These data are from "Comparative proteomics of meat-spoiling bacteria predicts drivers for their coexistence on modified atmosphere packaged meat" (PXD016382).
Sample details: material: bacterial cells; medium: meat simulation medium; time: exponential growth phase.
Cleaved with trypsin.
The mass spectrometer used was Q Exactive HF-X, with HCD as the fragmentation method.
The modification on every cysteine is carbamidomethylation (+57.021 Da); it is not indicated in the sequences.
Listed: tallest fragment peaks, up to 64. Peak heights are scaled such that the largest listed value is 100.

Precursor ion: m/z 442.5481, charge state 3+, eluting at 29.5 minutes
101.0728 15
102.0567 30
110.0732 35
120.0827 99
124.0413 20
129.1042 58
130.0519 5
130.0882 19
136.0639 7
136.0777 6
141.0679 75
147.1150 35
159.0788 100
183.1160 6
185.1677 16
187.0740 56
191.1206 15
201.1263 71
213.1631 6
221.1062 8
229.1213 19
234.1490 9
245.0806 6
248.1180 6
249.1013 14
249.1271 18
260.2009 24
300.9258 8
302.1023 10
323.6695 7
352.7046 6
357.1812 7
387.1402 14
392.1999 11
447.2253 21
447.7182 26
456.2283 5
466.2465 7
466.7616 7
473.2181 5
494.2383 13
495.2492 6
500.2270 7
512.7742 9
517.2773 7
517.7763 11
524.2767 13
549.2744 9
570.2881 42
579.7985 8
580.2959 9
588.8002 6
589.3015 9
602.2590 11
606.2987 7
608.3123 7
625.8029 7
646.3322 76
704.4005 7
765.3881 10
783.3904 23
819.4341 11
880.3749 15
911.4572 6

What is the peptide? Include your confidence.
GEDIQHPCEIK, near certain

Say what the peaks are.
147.12 is y1 | 260.20 is y2 | 549.27 is y4 | 646.33 is y5 | 323.67 is y5(2+) | 783.39 is y6 | 392.20 is y6(2+) | 911.46 is y7 | 456.23 is y7(2+) | 512.77 is y8(2+) | 570.29 is y9(2+) | 187.07 is b2 | 302.10 is b3 | 129.10 is y1-H2O | 130.09 is y1-NH3 | 765.39 is y6-H2O | 447.23 is y7-H2O(2+) | 447.72 is y7-NH3(2+) | 625.80 is y10-H2O(2+) | 159.08 is a2 | 201.13 is int. DI-CO | 229.12 is int. DI | 245.08 is int. ED | 357.18 is int. DIQ | 387.14 is int. PCE | 500.23 is int. PCEI | 101.07 is imm(Q) | 102.06 is imm(E) | 110.07 is imm(H)

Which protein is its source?
o-succinylbenzoate synthase (menC, A0A7Z8CZT8, Carnobacterium divergens), residues 78 to 88.

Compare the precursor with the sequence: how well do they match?
The m/z calculates to 442.5433, so the error is +10.8 ppm.

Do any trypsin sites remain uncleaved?
No site was missed.